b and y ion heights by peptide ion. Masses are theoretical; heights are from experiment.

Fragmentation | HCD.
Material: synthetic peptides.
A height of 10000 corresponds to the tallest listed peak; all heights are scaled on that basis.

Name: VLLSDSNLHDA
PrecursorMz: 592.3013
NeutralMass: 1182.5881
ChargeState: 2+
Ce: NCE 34
peak_list:
  205.082: 270  # y2
  213.160: 10000  # b2
  326.244: 458  # b3
  342.141: 8037  # y3
  413.276: 198  # b4
  455.225: 1367  # y4
  569.268: 568  # y5
  656.300: 2347  # y6
  771.327: 2316  # y7
  858.359: 7896  # y8
  971.443: 7007  # y9
  1084.527: 1033  # y10

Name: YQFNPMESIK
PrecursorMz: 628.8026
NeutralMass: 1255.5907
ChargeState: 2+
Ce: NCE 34
peak_list:
  147.113: 3425  # y1
  260.197: 568  # y2
  292.129: 8853  # b2
  347.229: 2091  # y3
  352.686: 471  # y6²⁺
  439.198: 811  # b3
  476.271: 1901  # y4
  607.312: 1373  # y5
  704.365: 9458  # y6
  818.408: 4241  # y7
  965.476: 10000  # y8
  1093.535: 753  # y9

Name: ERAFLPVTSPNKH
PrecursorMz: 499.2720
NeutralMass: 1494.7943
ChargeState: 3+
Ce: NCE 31
peak_list:
  156.077: 2900  # y1
  248.137: 700  # y4²⁺
  284.172: 500  # y2
  291.653: 700  # y5²⁺
  309.174: 800  # b5²⁺
  342.177: 600  # y6²⁺
  357.188: 100  # b3
  357.700: 3601  # b6²⁺
  398.215: 300  # y3
  407.235: 200  # b7²⁺
  440.238: 1500  # y8²⁺
  457.758: 300  # b8²⁺
  495.267: 2900  # y4
  504.257: 2400  # b4
  582.299: 1600  # y5
  617.341: 10000  # b5
  683.347: 3601  # y6
  782.416: 600  # y7
  813.462: 1200  # b7
  879.468: 600  # y8
  914.509: 200  # b8
  1001.541: 100  # b9

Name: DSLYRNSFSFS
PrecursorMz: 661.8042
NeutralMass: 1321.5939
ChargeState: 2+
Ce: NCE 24
peak_list:
  106.050: 900  # y1
  203.066: 800  # b2
  253.118: 10000  # y2
  316.150: 1000  # b3
  340.150: 2200  # y3
  418.698: 300  # b7²⁺
  479.214: 300  # b4
  487.219: 700  # y4
  492.233: 300  # b8²⁺
  504.233: 300  # y8²⁺
  535.749: 2100  # b9²⁺
  560.775: 700  # y9²⁺
  609.283: 1100  # b10²⁺
  635.315: 1300  # b5
  688.294: 200  # y6
  749.358: 500  # b6
  836.390: 1300  # b7
  844.395: 1000  # y7
  983.458: 5098  # b8
  1007.458: 1801  # y8
  1070.490: 8799  # b9
  1120.542: 300  # y9
  1217.559: 500  # b10

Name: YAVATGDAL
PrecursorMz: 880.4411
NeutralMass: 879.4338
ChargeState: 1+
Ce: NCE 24
peak_list:
  235.108: 800  # b2
  318.166: 100  # y3
  334.176: 2600  # b3
  375.187: 300  # y4
  405.213: 2700  # b4
  476.235: 9102  # y5
  506.261: 3799  # b5
  547.272: 7900  # y6
  563.282: 1801  # b6
  646.341: 3501  # y7
  678.309: 7202  # b7
  717.378: 200  # y8
  749.346: 10000  # b8

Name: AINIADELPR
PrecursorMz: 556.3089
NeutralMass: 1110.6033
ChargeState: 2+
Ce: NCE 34
peak_list:
  175.119: 2510  # y1
  185.128: 2737  # b2
  272.172: 1357  # y2
  299.171: 4150  # b3
  385.256: 1348  # y3
  412.255: 267  # b4
  483.293: 137  # b5
  514.298: 3271  # y4
  629.325: 3015  # y5
  700.362: 10000  # y6
  813.446: 2466  # y7
  927.489: 6675  # y8

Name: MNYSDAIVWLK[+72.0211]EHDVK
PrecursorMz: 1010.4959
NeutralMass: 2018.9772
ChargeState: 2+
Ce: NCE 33
peak_list:
  147.113: 8369  # y1
  246.091: 7178  # b2
  246.181: 2649  # y2
  498.267: 4656  # y4
  627.310: 3479  # y5
  827.426: 6670  # y6
  940.510: 3931  # y7
  1126.589: 10000  # y8
  1225.658: 9536  # y9
  1338.742: 4705  # y10

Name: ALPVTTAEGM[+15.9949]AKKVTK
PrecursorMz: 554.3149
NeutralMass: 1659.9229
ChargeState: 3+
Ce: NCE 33
peak_list:
  147.113: 1200  # y1
  185.128: 1400  # b2
  248.160: 1100  # y2
  282.181: 200  # b3
  347.229: 400  # y3
  439.760: 500  # y8²⁺
  475.324: 500  # y4
  504.281: 400  # y9²⁺
  539.800: 1200  # y10²⁺
  590.324: 1801  # y11²⁺
  603.419: 300  # y5
  640.848: 10000  # y12²⁺
  674.456: 300  # y6
  690.382: 2300  # y13²⁺
  738.908: 3999  # y14²⁺
  821.491: 100  # y7
  878.513: 600  # y8
  1007.555: 400  # y9
  1078.593: 400  # y10
  1179.640: 200  # y11
  1280.688: 300  # y12

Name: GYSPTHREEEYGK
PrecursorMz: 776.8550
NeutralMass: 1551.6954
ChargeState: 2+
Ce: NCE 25
peak_list:
  147.113: 900  # y1
  204.134: 2500  # y2
  221.092: 1200  # b2
  308.124: 1200  # b3
  367.198: 5898  # y3
  496.240: 2800  # y4
  593.760: 1500  # b10²⁺
  623.297: 10000  # y10²⁺
  625.283: 1200  # y5
  643.283: 1100  # b6
  666.813: 8799  # y11²⁺
  675.291: 6001  # b11²⁺
  703.802: 4700  # b12²⁺
  799.385: 700  # b7
  910.427: 1400  # y7
  928.427: 900  # b8
  1047.485: 1000  # y8
  1057.470: 2800  # b9
  1148.533: 1000  # y9
  1186.512: 4500  # b10
  1245.586: 2200  # y10
  1349.576: 3799  # b11
  1406.597: 1600  # b12

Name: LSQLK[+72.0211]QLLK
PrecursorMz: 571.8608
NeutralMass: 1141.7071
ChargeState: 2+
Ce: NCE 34
peak_list:
  147.113: 7129  # y1
  201.123: 3169  # b2
  260.197: 3953  # y2
  329.182: 4910  # b3
  373.281: 2437  # y3
  442.266: 5049  # b4
  501.340: 3313  # y4
  642.382: 513  # b5
  701.456: 9731  # y5
  770.441: 1039  # b6
  814.540: 10000  # y6
  883.525: 649  # b7
  942.598: 4839  # y7
  1029.630: 6914  # y8

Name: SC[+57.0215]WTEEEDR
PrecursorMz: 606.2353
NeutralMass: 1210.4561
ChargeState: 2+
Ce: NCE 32
peak_list:
  175.119: 2000  # y1
  248.070: 6201  # b2
  290.146: 1100  # y2
  419.188: 700  # y3
  434.149: 400  # b3
  482.704: 100  # y7²⁺
  535.197: 200  # b4
  548.231: 1801  # y4
  562.719: 200  # y8²⁺
  677.274: 2800  # y5
  778.321: 7700  # y6
  964.401: 10000  # y7

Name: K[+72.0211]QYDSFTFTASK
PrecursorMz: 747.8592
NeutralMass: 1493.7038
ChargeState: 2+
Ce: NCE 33
peak_list:
  147.113: 1658  # y1
  234.145: 3440  # y2
  305.182: 2949  # y3
  329.182: 9761  # b2
  406.230: 4788  # y4
  471.714: 190  # b7²⁺
  492.245: 1693  # b3
  553.298: 3108  # y5
  607.272: 570  # b4
  654.346: 2893  # y6
  694.304: 173  # b5
  801.414: 1317  # y7
  841.373: 372  # b6
  888.446: 3857  # y8
  942.420: 260  # b7
  1003.473: 3997  # y9
  1166.536: 10000  # y10
  1294.595: 1548  # y11

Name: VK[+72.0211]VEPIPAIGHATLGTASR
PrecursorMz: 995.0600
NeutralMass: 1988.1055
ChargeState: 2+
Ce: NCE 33
peak_list:
  175.119: 5723  # y1
  300.192: 9658  # b2
  399.260: 4050  # b3
  491.257: 721  # y5
  528.303: 1647  # b4
  626.344: 2747  # y13²⁺
  705.389: 782  # y7
  776.426: 1344  # y8
  913.485: 826  # y9
  970.506: 2705  # y10
  1083.591: 1130  # y11
  1251.680: 10000  # y13
  1461.817: 6221  # y15
  1590.860: 1482  # y16
  1689.928: 707  # y17